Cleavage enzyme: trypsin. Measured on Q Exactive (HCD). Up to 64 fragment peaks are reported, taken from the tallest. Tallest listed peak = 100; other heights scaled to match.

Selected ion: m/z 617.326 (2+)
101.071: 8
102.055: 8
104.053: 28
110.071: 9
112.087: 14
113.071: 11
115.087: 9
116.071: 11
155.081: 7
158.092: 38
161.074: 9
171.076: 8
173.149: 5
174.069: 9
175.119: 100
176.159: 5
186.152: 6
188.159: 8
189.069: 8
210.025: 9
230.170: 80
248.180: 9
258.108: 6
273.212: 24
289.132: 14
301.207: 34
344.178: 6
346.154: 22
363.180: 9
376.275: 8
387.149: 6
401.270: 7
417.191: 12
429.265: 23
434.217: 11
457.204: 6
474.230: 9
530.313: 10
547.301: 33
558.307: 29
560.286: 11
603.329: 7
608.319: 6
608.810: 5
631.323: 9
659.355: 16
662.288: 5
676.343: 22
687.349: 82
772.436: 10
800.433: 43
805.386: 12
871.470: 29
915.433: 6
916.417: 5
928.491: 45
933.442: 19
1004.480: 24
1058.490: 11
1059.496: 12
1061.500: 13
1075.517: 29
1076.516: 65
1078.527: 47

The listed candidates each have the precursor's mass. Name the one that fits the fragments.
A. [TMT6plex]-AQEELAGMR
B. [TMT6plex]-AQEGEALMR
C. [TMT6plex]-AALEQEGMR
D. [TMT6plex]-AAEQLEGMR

Choose A, [TMT6plex]-AQEELAGMR. How many b and y ions does each candidate match? 14 for A, 8 for B, 6 for C and 6 for D.

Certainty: 99%
Ion assignments:
mz,ion
101.07,immonium Q
102.06,immonium E
104.05,immonium M
112.09,immonium R-NH3
158.09,y1-NH3
161.07,internal GM-CO
175.12,y1
189.07,internal GM
230.17,cleaved tag
258.11,internal QE
273.21,a1
289.13,y2-NH3
301.21,b1
346.15,y3-NH3
363.18,y3
387.15,internal QEE
401.27,a2
417.19,y4-NH3
429.27,b2
434.22,y4
530.31,a3
547.30,y5
558.31,b3
608.32,prec-H2O²⁺
608.81,prec-NH3²⁺
659.36,a4
676.34,y6
687.35,b4
772.44,a5
800.43,b5
805.39,y7
871.47,b6
915.43,y8-H2O
916.42,y8-NH3
928.49,b7
933.44,y8